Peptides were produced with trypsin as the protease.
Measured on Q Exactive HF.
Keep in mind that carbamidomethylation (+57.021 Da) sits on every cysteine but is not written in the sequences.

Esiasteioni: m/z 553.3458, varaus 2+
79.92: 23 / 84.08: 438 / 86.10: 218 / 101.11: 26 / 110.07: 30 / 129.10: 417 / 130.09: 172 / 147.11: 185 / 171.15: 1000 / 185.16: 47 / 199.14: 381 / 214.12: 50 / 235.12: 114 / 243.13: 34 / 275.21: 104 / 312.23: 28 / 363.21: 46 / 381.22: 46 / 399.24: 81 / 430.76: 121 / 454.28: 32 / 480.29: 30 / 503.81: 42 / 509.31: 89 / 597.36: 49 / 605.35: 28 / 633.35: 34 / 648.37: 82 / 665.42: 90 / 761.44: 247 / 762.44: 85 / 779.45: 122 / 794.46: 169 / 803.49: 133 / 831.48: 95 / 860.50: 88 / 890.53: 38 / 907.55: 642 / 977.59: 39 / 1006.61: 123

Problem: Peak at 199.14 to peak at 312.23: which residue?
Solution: The step is 113.09; leucine or isoleucine (L/I) has residue mass 113.08 and matches it.

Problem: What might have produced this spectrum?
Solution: VVIERPHKK - 99%

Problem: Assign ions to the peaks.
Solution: immonium K-NH3 84.08, immonium L/I 86.10, immonium K 101.11, immonium H 110.07, y1-H2O 129.10, y1-NH3 130.09, y1 147.11, a2 171.15, b2 199.14, int PH 235.12, int IE 243.13, y2 275.21, b3 312.23, int PHK 363.21, int IER-H2O 381.22, int IER 399.24, y7++ 454.28, b8++ 480.29, y8++ 503.81, y4 509.31, b5 597.36, y5 665.42, y6 794.46, a7 803.49, b7 831.48, y7-NH3 890.53, y7 907.55, y8 1006.61

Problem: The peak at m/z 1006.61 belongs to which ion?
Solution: m/z 1006.61 represents y8, namely the last 8 residues (VIERPHKK), charge 1+.